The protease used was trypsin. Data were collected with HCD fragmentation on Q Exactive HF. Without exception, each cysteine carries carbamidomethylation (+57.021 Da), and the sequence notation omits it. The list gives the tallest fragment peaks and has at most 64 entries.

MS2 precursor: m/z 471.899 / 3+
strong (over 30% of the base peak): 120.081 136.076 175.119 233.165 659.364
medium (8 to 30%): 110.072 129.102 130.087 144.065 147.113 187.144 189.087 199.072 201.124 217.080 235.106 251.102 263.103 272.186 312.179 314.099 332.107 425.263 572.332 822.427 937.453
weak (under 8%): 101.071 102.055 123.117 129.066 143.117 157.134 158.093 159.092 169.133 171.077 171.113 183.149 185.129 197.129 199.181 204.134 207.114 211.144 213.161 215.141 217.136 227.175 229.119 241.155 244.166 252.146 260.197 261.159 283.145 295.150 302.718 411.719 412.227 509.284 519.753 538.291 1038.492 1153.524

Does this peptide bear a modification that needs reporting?
None.

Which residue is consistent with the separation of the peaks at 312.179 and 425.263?
The spacing comes out at 113.084. That corresponds to leucine or isoleucine (L/I), residue mass 113.084.

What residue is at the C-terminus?
That is arginine (R).

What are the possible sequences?
1. LFDTDYSFLHR - almost certain

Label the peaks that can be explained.
110.072  imm. H
120.081  imm. F
136.076  imm. Y
158.093  y1-NH3+
175.119  y1+
207.114  int. SF-CO
233.165  a2+
235.106  int. SF
251.102  int. YS
261.159  b2+
263.103  int. FD
295.150  y2-NH3+
312.179  y2+
314.099  int. DTD-H2O
332.107  int. DTD
411.719  y6++
425.263  y3+
519.753  y8++
572.332  y4+
659.364  y5+
822.427  y6+
937.453  y7+
1038.492  y8+
1153.524  y9+

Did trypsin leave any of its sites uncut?
Zero.